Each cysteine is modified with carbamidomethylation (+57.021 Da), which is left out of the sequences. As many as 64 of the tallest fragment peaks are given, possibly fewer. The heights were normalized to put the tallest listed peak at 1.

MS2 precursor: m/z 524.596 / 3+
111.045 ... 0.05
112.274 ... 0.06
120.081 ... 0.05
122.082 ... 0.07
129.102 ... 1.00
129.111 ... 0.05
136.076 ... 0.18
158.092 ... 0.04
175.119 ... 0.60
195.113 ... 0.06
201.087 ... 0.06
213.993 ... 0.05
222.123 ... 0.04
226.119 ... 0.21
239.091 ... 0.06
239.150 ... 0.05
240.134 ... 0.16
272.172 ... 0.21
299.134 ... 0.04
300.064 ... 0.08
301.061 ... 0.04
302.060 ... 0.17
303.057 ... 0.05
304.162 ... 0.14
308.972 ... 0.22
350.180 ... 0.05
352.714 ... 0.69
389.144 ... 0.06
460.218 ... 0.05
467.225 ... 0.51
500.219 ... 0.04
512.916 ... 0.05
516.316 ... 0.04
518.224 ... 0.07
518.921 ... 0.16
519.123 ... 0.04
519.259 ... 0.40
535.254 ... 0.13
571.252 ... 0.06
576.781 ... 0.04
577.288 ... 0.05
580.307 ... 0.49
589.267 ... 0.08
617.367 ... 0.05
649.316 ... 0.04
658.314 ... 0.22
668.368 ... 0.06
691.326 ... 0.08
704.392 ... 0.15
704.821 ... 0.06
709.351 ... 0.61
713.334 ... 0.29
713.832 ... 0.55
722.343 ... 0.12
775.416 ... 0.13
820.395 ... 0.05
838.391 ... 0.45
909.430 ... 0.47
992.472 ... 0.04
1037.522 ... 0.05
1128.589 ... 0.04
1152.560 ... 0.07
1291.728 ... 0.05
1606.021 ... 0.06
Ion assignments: imm. Y = 136.08, y1-17 = 158.09, y1 = 175.12, int. AE = 201.09, b2-18 = 239.15, b2-17 = 240.13, y2 = 304.16, y3 = 467.23, b4-17 = 518.22, p-17^3+ = 518.92, y8^2+ = 519.26, b4 = 535.25, y9^2+ = 576.78, y9^2+ isotope = 577.29, y4 = 580.31, y10-18^2+ = 649.32, y10^2+ = 658.31, y5 = 709.35, y11-18^2+ = 713.33, y11-17^2+ = 713.83, y11^2+ = 722.34, y6-18 = 820.40, y6 = 838.39, y7 = 909.43, b8 = 992.47, y8 = 1037.52, y9 = 1152.56
Possible peptides:
1. KQYDKAEELYER (99%)
Modifications: none; Chemical formula: C69H106N18O24; Calculated mass: 1570.7627 Da; Matched intensity: 58%; From protein: Nephrocystin-3 (NPHP3, Q7Z494); Protein positions: 1149-1160; Species: Homo sapiens; Precursor neutral mass: 1570.766 Da; Residues the ladder does not order: none

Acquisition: Sample species: Homo sapiens. enzyme=trypsin. Peptide fragmentation: HCD.